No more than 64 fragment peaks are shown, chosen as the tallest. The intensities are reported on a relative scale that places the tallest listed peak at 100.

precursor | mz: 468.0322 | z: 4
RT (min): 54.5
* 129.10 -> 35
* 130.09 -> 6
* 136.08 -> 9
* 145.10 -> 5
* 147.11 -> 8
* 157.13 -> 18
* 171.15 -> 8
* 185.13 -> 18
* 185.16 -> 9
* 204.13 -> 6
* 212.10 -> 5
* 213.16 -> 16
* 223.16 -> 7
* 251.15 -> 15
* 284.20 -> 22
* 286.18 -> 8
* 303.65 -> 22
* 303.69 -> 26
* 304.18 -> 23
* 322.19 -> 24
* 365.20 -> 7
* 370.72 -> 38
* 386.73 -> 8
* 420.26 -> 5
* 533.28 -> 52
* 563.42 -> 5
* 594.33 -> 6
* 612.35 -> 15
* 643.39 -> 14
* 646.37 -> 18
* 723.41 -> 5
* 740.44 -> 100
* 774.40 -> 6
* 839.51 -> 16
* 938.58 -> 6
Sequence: HIAPNLTAIVVPGSRPVK
ID confidence: very strong, 99%
Close rivals: none
Mass error: +0.0 ppm
Bond coverage: 9 of 17
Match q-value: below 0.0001
Protein match: 3-isopropylmalate dehydratase large subunit (leuC, Q8DTG4)
Protein positions: 357-374
Residues whose order the peaks leave open: H1-I2, P4-N5, T7-I9, G13-V17
Fragment ions:
m/z 740.44: y7
m/z 533.28: b5
m/z 370.72: y7(2+)
m/z 129.10: y1-H2O
m/z 322.19: b3
m/z 304.18: b3-H2O
m/z 284.20: int AIV
m/z 185.13: int IA
m/z 157.13: int IA-CO
m/z 646.37: b6
m/z 839.51: y8
m/z 213.16: int IV
m/z 251.15: b2
m/z 643.39: y6
m/z 185.16: int IV-CO
m/z 286.18: int LTA
m/z 147.11: y1
m/z 223.16: a2
m/z 365.20: b7-H2O(2+)
m/z 594.33: int PGSRPV
m/z 938.58: y9
m/z 130.09: y1-NH3
m/z 212.10: int PN
m/z 420.26: y8(2+)

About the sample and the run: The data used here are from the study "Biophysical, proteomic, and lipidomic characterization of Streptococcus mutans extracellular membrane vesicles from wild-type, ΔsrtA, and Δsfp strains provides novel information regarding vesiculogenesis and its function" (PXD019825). The sample originates from Streptococcus mutans serotype C. Conditions of this sample: material: cytoplasmic membrane; medium: Terleckyj defined medium; genotype: wild type. Proteins were cut into peptides with trypsin. The spectra were recorded on Q Exactive HF.